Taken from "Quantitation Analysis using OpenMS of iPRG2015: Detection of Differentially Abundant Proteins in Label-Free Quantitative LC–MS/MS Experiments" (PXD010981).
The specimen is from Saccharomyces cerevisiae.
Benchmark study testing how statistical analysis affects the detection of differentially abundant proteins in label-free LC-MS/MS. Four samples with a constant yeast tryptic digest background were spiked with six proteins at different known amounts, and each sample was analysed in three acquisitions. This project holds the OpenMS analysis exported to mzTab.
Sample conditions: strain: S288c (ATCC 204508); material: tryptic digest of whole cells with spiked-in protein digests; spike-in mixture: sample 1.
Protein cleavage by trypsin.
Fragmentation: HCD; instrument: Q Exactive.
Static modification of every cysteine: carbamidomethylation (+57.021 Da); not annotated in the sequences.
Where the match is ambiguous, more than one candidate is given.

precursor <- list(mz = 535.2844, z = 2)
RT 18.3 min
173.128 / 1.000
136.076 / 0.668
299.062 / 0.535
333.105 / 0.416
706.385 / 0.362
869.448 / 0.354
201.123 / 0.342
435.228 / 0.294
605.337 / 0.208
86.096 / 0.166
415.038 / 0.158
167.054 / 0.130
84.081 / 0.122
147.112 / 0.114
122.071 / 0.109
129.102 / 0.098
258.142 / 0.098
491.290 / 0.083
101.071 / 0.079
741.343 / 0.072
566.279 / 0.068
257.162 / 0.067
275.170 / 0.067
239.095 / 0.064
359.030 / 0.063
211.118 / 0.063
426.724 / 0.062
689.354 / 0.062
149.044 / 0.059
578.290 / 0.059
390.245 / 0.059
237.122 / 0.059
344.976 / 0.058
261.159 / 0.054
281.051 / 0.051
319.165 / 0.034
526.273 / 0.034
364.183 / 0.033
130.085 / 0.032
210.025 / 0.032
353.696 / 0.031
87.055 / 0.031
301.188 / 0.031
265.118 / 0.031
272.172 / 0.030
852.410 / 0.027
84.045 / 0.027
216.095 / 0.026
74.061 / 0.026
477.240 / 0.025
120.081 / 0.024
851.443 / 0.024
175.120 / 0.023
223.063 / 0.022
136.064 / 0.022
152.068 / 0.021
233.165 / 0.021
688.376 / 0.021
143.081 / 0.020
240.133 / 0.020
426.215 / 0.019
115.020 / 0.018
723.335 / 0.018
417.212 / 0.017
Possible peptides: {"SLYTNTSRK": "confident, 99%"}
Calculated monoisotopic mass: 1068.5564 Da | Precursor error: -2.0 ppm | Bond coverage: 6 of 8 | Taxon: Saccharomyces cerevisiae | Order not shown by the fragments: S1-L2, S7-R8
Peak annotations: 147.11 = y1 +K; 390.25 = y3 +SR; 491.29 = y4 +T; 605.34 = y5 +N; 706.39 = y6 +T; 353.70 = y6++; 869.45 = y7 +Y; 435.23 = y7++; 201.12 = b2 +SL; 364.18 = b3 +Y; 129.10 = y1-H2O; 130.09 = y1-NH3; 688.38 = y6-H2O; 689.35 = y6-NH3; 851.44 = y7-H2O; 852.41 = y7-NH3; 426.22 = y7-H2O++; 173.13 = a2; 526.27 = precursor-H2O++; 216.10 = internal-TN; 237.12 = internal-YT-CO; 265.12 = internal-YT; 74.06 = imm T; 84.08 = imm K-NH3; 86.10 = imm L/I; 87.06 = imm N; 136.08 = imm Y